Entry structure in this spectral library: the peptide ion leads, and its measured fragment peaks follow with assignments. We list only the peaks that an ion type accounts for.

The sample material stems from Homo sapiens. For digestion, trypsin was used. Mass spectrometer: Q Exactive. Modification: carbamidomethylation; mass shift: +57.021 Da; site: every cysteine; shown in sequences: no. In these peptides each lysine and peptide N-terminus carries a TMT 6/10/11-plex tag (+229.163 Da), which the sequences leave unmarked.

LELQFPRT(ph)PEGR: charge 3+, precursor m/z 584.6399
112.086 19 imm R-NH3
120.080 52 imm F
158.092 20 y1-NH3
175.118 33 y1
215.113 11 y2-NH3
230.169 100 cleaved tag
232.140 47 y2
315.258 13 a1
343.253 16 b1
444.300 12 a2
458.234 40 y4
472.295 51 b2
551.978 11 parent-H3PO4+++
552.313 18 parent-H3PO4+++ 13C
598.850 13 b8-H3PO4++
685.441 12 a4
713.436 32 b4
860.505 9 b5
Est. probability: 99%

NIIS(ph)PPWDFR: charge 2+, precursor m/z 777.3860
120.080 19 imm F
158.092 10 y1-NH3
159.091 7 imm W
175.119 27 y1
195.112 4 int(PP)
230.170 84 cleaved tag
305.159 9 y2-NH3
316.216 8 a1
322.186 100 y2
344.212 53 b1
399.167 5 int(PWD)
429.300 21 a2
457.295 34 b2
496.218 10 int(PPWD)
570.380 17 b3
639.399 31 b4-H3PO4
720.346 5 y5
728.399 12 parent-H3PO4++
817.395 27 y6
999.504 7 y8-H3PO4
Est. probability: 99%

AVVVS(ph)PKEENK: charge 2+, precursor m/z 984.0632
230.170 100 cleaved tag
273.212 15 a1
301.206 43 b1
372.280 15 a2
376.276 11 y1
400.274 48 b2
499.343 29 b3
598.411 7 b4
667.434 19 b5-H3PO4
1202.712 14 y6
1203.716 16 y6 13C
1370.803 7 y8-H3PO4
1371.805 12 y8-H3PO4 13C
Est. probability: 99%